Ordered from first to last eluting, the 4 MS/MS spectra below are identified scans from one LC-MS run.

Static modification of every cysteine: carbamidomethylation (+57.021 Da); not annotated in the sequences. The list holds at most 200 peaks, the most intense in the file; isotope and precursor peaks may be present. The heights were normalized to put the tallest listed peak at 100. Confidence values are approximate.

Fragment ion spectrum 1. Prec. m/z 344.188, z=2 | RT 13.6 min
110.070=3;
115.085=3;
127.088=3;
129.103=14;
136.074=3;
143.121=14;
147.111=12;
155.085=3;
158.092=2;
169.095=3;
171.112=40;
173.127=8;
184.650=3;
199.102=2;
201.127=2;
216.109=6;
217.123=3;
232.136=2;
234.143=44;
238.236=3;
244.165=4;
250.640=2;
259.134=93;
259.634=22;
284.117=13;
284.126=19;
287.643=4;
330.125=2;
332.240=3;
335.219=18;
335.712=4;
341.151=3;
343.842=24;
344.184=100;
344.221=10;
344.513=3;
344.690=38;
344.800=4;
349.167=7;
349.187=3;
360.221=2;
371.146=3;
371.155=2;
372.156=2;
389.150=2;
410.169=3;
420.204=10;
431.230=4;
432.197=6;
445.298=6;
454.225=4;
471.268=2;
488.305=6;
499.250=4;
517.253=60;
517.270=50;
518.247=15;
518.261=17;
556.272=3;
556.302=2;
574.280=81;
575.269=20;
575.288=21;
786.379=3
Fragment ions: y1 (147.111), y2 (234.143), y3 (349.167), y4 (420.204), y5 (517.253), y5²⁺ (259.134), y6 (574.280), y6²⁺ (287.643), b2 (171.112), b5 (454.225), y1-H2O (129.103), y5-H2O (499.250), y6-H2O (556.272), precursor²⁺ (344.184), int PA (169.095), int PAD (284.126), int PADS (371.155), y5²⁺ M+1 (259.634), precursor²⁺ M+1 (344.690), y5 M+1 (518.247), y5 M+1 (518.261), y6 M+1 (575.288)
Candidate sequences:
1. LGPADSK [95%]
Theoretical neutral mass: 686.3599 Da; Precursor neutral mass: 686.361 Da

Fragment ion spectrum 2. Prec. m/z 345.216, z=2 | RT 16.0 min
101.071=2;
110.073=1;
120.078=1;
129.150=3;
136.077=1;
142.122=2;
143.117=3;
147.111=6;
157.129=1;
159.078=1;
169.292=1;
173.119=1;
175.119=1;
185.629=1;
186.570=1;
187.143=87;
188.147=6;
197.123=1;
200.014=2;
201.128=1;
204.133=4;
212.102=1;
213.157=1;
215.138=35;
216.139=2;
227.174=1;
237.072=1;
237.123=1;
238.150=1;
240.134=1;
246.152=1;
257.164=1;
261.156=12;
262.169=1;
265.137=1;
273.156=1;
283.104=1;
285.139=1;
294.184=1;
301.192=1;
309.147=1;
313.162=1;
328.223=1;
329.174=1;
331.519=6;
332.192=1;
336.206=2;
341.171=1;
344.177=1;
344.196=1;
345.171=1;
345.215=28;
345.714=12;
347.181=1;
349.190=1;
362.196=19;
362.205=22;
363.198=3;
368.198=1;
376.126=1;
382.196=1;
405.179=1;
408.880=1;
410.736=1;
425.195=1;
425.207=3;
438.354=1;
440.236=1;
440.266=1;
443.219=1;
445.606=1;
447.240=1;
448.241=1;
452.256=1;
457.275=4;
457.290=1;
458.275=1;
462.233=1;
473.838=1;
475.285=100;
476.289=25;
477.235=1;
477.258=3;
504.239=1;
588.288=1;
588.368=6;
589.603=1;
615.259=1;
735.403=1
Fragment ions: y1 (147.111), y2 (204.133), y3 (261.156), y4 (362.205), y5 (475.285), y5²⁺ (238.150), y6 (588.368), b2 (215.138), b3 (328.223), y4-H2O (344.196), y5-H2O (457.275), b2-H2O (197.123), a2 (187.143), precursor-H2O²⁺ (336.206), precursor²⁺ (345.215), int TG (159.078), int II (227.174), a2 M+1 (188.147), b2 M+1 (216.139), precursor²⁺ M+1 (345.714), y5-H2O M+1 (458.275), y5 M+1 (476.289)
Candidate sequences:
1. TIITGGK [95%]
Theoretical neutral mass: 688.4119 Da; Precursor neutral mass: 688.417 Da

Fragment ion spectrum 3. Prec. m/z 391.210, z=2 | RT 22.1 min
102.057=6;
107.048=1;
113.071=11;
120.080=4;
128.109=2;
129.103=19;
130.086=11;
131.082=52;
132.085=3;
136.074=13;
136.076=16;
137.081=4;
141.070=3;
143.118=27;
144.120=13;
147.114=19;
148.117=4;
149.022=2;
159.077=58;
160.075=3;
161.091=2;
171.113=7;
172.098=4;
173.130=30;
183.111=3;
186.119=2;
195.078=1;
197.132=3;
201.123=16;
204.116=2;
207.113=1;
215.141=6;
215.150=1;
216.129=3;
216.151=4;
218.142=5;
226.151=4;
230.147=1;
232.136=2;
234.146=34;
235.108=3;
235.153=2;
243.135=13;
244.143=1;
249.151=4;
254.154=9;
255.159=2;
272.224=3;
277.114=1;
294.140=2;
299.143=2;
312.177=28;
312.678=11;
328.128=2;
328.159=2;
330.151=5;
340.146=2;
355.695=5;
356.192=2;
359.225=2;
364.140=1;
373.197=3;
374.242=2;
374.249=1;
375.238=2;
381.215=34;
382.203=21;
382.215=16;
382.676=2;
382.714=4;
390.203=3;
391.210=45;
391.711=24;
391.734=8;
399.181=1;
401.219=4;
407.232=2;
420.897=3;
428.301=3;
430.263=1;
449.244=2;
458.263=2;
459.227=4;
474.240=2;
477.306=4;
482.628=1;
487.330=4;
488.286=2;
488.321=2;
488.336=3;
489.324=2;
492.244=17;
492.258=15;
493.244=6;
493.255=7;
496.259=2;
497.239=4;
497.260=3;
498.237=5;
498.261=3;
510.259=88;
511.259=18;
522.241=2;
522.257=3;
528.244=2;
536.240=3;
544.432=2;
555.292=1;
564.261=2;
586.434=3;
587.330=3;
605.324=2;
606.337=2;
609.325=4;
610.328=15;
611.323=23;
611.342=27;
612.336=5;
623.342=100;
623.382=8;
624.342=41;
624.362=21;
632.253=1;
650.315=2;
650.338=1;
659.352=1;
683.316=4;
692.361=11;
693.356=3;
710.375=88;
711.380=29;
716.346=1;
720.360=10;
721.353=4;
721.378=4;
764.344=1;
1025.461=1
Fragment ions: y1 (147.114), y2 (234.146), y3 (381.215), y4 (510.259), y5 (623.342), y5²⁺ (312.177), y6 (710.375), y6²⁺ (355.695), b2 (159.077), y1-H2O (129.103), y1-NH3 (130.086), y4-H2O (492.244), y6-H2O (692.361), b3-H2O (254.154), a2 (131.082), precursor-H2O²⁺ (382.203), precursor²⁺ (391.210), int SI-CO (173.130), int SI-H2O (183.111), int SI (201.123), int FS-CO (207.113), int IE-CO (215.141), int FS (235.108), int IE (243.135), int IEF (390.203), imm. E (102.057), imm. F (120.080), a2 M+1 (132.085), y1 M+1 (148.117), y2 M+1 (235.153), int IE M+1 (244.143), b3-H2O M+1 (255.159), y5²⁺ M+1 (312.678), y6²⁺ M+1 (356.192), y3 M+1 (382.215), precursor²⁺ M+1 (391.711), y4-H2O M+1 (493.244), y4-H2O M+1 (493.255), y4 M+1 (511.259), y5 M+1 (624.342), y6-H2O M+1 (693.356), y6 M+1 (711.380)
Candidate sequences:
1. ASIEFSK [95%]
Theoretical neutral mass: 780.4018 Da; Precursor neutral mass: 780.405 Da

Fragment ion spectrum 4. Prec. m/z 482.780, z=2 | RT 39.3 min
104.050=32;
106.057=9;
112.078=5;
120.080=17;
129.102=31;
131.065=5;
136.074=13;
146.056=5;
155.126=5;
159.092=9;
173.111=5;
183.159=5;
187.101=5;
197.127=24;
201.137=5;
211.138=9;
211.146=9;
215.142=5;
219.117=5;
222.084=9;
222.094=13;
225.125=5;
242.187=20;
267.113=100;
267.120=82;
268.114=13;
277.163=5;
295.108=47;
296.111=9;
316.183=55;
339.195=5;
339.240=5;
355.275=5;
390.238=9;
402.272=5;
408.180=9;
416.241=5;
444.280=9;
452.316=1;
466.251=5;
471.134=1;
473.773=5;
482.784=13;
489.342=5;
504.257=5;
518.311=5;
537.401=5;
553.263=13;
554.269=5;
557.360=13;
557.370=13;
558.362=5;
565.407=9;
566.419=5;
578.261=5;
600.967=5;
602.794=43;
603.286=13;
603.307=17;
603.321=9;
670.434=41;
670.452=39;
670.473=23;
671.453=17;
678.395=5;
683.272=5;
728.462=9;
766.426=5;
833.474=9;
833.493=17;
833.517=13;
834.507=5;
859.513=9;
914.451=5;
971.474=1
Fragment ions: y3 (316.183), y4 (444.280), y5 (557.370), y6 (670.452), y7 (833.517), b2 (295.108), b3 (408.180), b7 (859.513), a2 (267.113), precursor-H2O²⁺ (473.773), precursor²⁺ (482.784), int LKP (339.240), int ILK (355.275), int YIL (390.238), int ILKP (452.316), imm. M (104.050), imm. Y (136.074), a2 M+1 (268.114), b2 M+1 (296.111), y6 M+1 (671.453), y7 M+1 (834.507)
Candidate sequences:
1. MYILKPIS [95%]
Theoretical neutral mass: 963.5463 Da; Precursor neutral mass: 963.545 Da

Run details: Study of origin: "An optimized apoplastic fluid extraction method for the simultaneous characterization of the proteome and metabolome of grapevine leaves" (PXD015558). The specimen is from Vitis vinifera. The sample: material: leaf apoplastic fluid; extract: apoplastic proteins, methanol/ammonium acetate precipitated, in-gel trypsin digest. Protease for the digest: trypsin. The mass spectrometer was TripleTOF 6600.